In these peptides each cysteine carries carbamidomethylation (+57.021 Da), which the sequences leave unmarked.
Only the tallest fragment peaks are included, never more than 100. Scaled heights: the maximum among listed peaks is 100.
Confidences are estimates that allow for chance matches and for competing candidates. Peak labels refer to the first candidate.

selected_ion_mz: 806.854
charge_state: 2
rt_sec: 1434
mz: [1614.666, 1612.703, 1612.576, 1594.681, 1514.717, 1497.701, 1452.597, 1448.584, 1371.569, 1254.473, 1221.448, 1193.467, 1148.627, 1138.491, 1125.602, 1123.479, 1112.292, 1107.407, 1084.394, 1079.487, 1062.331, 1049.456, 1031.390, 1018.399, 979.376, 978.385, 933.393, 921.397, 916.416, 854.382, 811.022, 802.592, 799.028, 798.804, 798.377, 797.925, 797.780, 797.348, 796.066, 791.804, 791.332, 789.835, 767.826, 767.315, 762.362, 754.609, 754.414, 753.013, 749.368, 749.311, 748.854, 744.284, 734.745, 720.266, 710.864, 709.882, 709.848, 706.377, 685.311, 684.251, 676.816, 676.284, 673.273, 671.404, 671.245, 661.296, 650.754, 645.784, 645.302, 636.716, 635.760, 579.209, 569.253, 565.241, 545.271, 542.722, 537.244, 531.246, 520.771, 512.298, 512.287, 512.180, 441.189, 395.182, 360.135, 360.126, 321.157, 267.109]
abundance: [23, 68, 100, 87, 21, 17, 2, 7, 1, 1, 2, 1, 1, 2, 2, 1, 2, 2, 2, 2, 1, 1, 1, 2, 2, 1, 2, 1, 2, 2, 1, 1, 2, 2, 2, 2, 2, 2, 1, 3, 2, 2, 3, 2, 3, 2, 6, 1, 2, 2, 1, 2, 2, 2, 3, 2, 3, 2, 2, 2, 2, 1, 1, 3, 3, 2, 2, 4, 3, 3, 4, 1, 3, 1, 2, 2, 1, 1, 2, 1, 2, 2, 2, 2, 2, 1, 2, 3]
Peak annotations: y4 512.287; y6 754.414; y7 921.397; y8 1049.456; b9-NH3 1084.394; b10-NH3 1221.448; b12-H2O 1448.584; parent 1612.703
Likeliest peptide: QNFSSQS(+79.97)LEHVEK (85%)
Mods: phosphorylation on S7
Chemical formula: C65H102N19O27P
Matched intensity: 19%
Source protein: DNA excision repair protein ERCC-6-like (ERCC6L, Q2NKX8)
Residues: 965-977
Organism: Homo sapiens
Measured neutral mass: 1611.693 Da
Order not shown by the fragments: Q1-S5, L8-E9, H10-K13

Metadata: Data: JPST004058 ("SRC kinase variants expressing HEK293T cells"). organism=Homo sapiens. Experimental condition: strain: HEK293T; material: cell lysate; extract: TiO2 phosphopeptide enrichment. Digestion: trypsin.